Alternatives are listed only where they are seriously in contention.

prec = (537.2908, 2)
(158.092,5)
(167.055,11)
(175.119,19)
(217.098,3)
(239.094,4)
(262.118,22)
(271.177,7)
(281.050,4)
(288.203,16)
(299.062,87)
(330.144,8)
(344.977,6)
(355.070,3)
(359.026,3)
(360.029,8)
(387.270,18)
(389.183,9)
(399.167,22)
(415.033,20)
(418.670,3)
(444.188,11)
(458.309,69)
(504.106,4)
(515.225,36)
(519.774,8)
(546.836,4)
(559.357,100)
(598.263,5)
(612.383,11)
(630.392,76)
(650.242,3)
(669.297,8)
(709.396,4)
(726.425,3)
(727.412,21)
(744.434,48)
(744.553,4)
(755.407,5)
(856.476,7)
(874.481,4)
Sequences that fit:
  [Gln->pyro-Glu]-QAFNATAVIR	99%
PTMs: cyclisation to pyroglutamate on the N-terminus | Chemical formula: C48H76N14O14 | Calculated mass: 1072.5665 Da | Explained intensity: 69% | Backbone bonds with an ion: 7 of 9
Marked peaks:
(158.092,5) (y1-NH3)
(167.055,11) (unassigned)
(175.119,19) (y1)
(217.098,3) (unassigned)
(239.094,4) (unassigned)
(262.118,22) (internal FN)
(271.177,7) (y2-NH3)
(281.050,4) (unassigned)
(288.203,16) (y2)
(299.062,87) (unassigned)
(330.144,8) (b3)
(344.977,6) (unassigned)
(355.070,3) (unassigned)
(359.026,3) (unassigned)
(360.029,8) (unassigned)
(387.270,18) (y3)
(389.183,9) (unassigned)
(399.167,22) (unassigned)
(415.033,20) (unassigned)
(418.670,3) (unassigned)
(444.188,11) (b4)
(458.309,69) (y4)
(504.106,4) (unassigned)
(515.225,36) (b5)
(519.774,8) (unassigned)
(546.836,4) (unassigned)
(559.357,100) (y5)
(598.263,5) (b6-H2O)
(612.383,11) (y6-H2O)
(630.392,76) (y6)
(650.242,3) (unassigned)
(669.297,8) (b7-H2O)
(709.396,4) (unassigned)
(726.425,3) (y7-H2O)
(727.412,21) (y7-NH3)
(744.434,48) (y7)
(744.553,4) (unassigned)
(755.407,5) (unassigned)
(856.476,7) (unassigned)
(874.481,4) (y8-NH3)

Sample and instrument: The sample was taken from Carassius carassius. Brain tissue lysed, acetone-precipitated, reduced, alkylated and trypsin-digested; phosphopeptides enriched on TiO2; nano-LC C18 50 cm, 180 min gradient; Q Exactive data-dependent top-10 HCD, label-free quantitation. Sample details: material: brain; extract: phosphopeptides (TiO2 enrichment). Enzyme: trypsin. The spectra were recorded on Q Exactive.